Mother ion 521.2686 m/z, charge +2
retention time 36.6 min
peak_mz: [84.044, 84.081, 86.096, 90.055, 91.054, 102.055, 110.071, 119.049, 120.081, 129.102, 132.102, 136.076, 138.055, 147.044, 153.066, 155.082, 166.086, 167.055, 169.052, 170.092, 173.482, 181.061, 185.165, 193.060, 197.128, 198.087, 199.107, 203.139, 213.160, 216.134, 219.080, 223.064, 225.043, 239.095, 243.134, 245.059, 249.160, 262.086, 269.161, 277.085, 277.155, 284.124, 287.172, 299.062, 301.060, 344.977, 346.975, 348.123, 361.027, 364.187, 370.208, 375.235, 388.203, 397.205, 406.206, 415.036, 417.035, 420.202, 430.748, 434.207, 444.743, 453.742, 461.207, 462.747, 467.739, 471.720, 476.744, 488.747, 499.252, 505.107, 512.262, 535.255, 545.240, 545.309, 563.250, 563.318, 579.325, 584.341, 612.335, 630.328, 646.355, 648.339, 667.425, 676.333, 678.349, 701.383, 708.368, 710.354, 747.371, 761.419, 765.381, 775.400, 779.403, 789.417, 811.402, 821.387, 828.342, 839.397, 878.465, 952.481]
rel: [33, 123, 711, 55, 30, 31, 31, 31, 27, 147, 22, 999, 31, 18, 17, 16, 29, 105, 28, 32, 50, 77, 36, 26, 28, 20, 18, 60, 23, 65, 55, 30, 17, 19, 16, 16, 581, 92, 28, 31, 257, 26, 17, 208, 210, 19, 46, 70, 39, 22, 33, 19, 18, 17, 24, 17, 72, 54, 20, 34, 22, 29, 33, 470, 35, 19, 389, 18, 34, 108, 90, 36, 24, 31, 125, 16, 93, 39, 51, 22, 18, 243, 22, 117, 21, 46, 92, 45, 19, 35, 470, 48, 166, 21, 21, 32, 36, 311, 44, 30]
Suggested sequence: YLSKAM(+15.99)EIA
Chance of being right: 99%
Lower-ranked matches: none close
Chemical formula: C46H76N10O15S
Monoisotopic mass: 1040.5212 Da
Precursor error: +1.4 ppm
Share of listed intensity explained: 58%
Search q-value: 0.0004
Protein match: Serine/threonine-protein kinase RIO1 (RIOK1, Q9BRS2)
Residues: 398-406
Observed mass: 1040.523 Da
Ions assigned: 90.055 y1 +A, 203.139 y2 +I, 678.349 y6, 765.381 y7 +S, 878.465 y8 +L, 277.155 b2 +YL, 364.187 b3 +S, 563.318 b5 +KA, 710.354 b6 +M(+15.99), 839.397 b7 +E, 420.202 b7^2, 952.481 b8 +I, 476.744 b8^2, 461.207 y4-H2O, 701.383 y7-CH4SO, 747.371 y7-H2O, 545.309 b5-H2O, 646.355 b6-CH4SO, 775.400 b7-CH4SO, 821.387 b7-H2O, 467.739 b8-H2O^2, 249.160 a2, 811.402 a7, 512.262 precursor-H2O^2, 216.134 int SK, 219.080 int AM(+15.99), 243.134 int EI, 269.161 int SKA-H2O, 277.085 int M(+15.99)E, 287.172 int SKA, 348.123 int AM(+15.99)E, 434.207 int SKAM(+15.99), 84.044 imm E-H2O, 84.081 imm K-NH3, 86.096 imm L/I, 102.055 imm E, 136.076 imm Y

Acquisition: Sample origin: Homo sapiens. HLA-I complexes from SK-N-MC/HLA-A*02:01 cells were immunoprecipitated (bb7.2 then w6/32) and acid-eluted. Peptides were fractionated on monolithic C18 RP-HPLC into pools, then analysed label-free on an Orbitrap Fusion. Experimental condition: run type: fraction series; strain: SK-N-MC expressing HLA-A*02:01; material: cells; health: Ewing sarcoma; treatment: interferon gamma; dose: 100 IU/mL; time: 24 h; extract: HLA class I peptides (bb7.2 immunoprecipitation); fraction: 7. Proteolytic digestion was not part of the sample preparation. Note that the data were acquired on Orbitrap Fusion with HCD fragmentation.